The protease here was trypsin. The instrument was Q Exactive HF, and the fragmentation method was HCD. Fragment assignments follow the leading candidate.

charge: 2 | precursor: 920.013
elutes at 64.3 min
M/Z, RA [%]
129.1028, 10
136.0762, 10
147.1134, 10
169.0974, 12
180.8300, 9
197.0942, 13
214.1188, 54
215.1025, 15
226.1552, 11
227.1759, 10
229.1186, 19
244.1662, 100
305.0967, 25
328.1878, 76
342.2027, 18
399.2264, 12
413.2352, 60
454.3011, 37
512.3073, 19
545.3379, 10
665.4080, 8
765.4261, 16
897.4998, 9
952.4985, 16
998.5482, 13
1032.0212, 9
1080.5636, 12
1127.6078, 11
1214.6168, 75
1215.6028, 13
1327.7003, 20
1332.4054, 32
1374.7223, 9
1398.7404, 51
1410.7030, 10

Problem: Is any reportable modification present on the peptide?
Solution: No, none.

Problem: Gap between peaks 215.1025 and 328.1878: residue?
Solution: The interval measures 113.0853 and matches leucine or isoleucine (L/I), residue mass 113.0841.

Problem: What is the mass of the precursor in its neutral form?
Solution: 1838.011 Da, which is the difference m/z − 1.00728 multiplied by 2.

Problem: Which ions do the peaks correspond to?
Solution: y1 147.11, y2 244.17, y4 454.30, y8 897.50, y9 998.55, y10 1127.61, y11 1214.62, y12 1327.70, y13 1398.74, b2 215.10, b3 328.19, b5 512.31, y1-18 129.10, y2-18 226.16, y6-18 665.41, b2-18 197.09, internal LI 227.18, internal DL 229.12, internal DLI 342.20, internal DLIA 413.24

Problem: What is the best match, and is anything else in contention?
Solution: VDLIALSETDVTQPIPK
Confidence in the match: 99%

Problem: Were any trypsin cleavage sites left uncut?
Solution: Missed sites: 0.

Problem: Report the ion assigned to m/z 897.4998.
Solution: That peak, m/z 897.4998, is y8: the last 8 residues (DVTQPIPK), charge 1+.

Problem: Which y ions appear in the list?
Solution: y1, y2, y4, y8, y9, y10, y11, y12 and y13.